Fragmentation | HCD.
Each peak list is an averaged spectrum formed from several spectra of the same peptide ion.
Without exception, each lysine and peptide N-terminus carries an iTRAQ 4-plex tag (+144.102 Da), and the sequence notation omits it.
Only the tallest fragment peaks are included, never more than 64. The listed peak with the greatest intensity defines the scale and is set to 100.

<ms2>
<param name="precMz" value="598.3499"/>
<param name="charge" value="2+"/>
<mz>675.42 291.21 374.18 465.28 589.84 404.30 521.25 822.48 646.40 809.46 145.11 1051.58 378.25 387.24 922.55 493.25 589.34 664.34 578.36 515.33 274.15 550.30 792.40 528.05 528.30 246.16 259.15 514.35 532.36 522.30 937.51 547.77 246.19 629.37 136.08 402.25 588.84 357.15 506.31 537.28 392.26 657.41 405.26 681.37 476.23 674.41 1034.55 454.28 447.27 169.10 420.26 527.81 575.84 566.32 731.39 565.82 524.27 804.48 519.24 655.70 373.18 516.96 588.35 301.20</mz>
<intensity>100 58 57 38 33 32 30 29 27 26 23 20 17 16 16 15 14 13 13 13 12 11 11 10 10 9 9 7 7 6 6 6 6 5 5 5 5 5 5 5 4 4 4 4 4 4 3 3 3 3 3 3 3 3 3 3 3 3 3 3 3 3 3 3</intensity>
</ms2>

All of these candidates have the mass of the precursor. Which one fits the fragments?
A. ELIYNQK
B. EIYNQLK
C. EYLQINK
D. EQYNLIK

Option: B; peptide: EIYNQLK.

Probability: 99%
Fragment assignments: immonium Y = 136.08; cleaved tag = 145.11; a1 = 246.16; b1 = 274.15; y1 = 291.21; b2 = 387.24; y2 = 404.30; y3-H2O = 514.35; y3-NH3 = 515.33; a3 = 522.30; y3 = 532.36; b3 = 550.30; p-NH3²⁺ = 589.84; y4-NH3 = 629.37; y4 = 646.40; b4 = 664.34; b5 = 792.40; y5 = 809.46; y6 = 922.55